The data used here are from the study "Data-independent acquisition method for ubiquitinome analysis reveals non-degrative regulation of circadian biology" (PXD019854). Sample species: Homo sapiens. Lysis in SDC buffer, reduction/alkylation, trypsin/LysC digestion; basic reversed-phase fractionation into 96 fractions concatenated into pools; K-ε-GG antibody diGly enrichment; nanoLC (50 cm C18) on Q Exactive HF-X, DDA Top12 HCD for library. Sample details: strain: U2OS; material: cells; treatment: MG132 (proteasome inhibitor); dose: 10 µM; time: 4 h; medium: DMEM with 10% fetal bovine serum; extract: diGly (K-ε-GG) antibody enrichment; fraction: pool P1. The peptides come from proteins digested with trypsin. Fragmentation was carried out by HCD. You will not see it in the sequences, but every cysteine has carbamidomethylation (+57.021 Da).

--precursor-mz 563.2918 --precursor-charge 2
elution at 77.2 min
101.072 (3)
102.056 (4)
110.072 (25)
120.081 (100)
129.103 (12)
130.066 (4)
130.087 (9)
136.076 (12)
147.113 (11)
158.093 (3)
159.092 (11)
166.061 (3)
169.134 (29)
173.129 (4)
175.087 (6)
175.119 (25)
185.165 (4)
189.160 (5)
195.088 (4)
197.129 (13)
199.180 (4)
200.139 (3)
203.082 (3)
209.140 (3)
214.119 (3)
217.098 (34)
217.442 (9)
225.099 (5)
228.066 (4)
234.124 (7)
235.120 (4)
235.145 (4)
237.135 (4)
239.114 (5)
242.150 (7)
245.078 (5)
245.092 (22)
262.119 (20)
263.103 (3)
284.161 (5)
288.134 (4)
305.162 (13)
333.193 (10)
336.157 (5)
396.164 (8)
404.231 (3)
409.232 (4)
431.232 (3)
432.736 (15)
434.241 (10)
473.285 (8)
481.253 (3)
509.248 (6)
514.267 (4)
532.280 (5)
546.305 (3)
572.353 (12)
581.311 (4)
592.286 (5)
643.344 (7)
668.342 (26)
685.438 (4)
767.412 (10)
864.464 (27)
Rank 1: FNPVSFTWK (confidence 99%)
Calculated monoisotopic mass: 1124.5655 Da
Error: +3.2 ppm
Bond coverage: 7 of 8
Protein: Kelch domain-containing protein 3 (KLHDC3, Q9BQ90)
Position in protein: 271-279
Precursor neutral mass: 1124.569 Da
Fragment assignments: imm(F) at 120.081; y1-H2O at 129.103; y1-NH3 at 130.087; y1 at 147.113; imm(W) at 159.092; int(PV-CO) at 169.134; int(PV) at 197.129; a2 at 234.124; b2-NH3 at 245.092; b2 at 262.119; int(PVS) at 284.161; int(TW) at 288.134; y2 at 333.193; int(SFT) at 336.157; int(PVSF) at 431.232; y7^2 at 432.736; y3 at 434.241; int(PVSFT) at 532.280; y4 at 581.311; y5 at 668.342; y6 at 767.412; y7 at 864.464